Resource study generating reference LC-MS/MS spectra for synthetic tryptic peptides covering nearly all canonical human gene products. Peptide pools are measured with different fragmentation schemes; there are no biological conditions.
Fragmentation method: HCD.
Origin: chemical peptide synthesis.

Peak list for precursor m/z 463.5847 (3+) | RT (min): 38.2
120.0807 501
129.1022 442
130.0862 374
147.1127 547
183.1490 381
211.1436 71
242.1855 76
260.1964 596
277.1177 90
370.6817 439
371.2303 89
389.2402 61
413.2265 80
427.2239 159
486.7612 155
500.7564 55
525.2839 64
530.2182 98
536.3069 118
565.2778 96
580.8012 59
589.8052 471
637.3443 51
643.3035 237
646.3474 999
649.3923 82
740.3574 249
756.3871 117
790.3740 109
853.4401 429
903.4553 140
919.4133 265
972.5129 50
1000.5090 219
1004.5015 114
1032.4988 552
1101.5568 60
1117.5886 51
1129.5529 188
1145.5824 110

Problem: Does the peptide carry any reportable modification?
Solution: No modification to report.

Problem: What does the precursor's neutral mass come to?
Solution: Neutral mass: 1387.732 Da; formula: (m/z − 1.00728) × 3.

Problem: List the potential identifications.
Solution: PLEREDLFELK
Posterior probability: 99%

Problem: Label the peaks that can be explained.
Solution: y10²⁺ at 646.3474, y2 at 260.1964, y1 at 147.1127, imm. F at 120.0807, y9²⁺ at 589.8052, y1-H2O at 129.1022, b6²⁺ at 370.6817, b7 at 853.4401, a2 at 183.1490, y1-NH3 at 130.0862, b6 at 740.3574, b8 at 1000.5090, b9 at 1129.5529, b7²⁺ at 427.2239, y4 at 536.3069, int(ERED) at 530.2182, b9²⁺ at 565.2778, int(FE) at 277.1177, y3-H2O at 371.2303, y5 at 649.3923, y2-H2O at 242.1855, b2 at 211.1436, y8²⁺ at 525.2839, y3 at 389.2402, a9 at 1101.5568, y9-H2O²⁺ at 580.8012, b8²⁺ at 500.7564, y10-H2O²⁺ at 637.3443, a8 at 972.5129

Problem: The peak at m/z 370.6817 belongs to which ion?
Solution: The m/z 370.6817 peak is b6²⁺, meaning the first 6 residues (PLERED), charge 2+.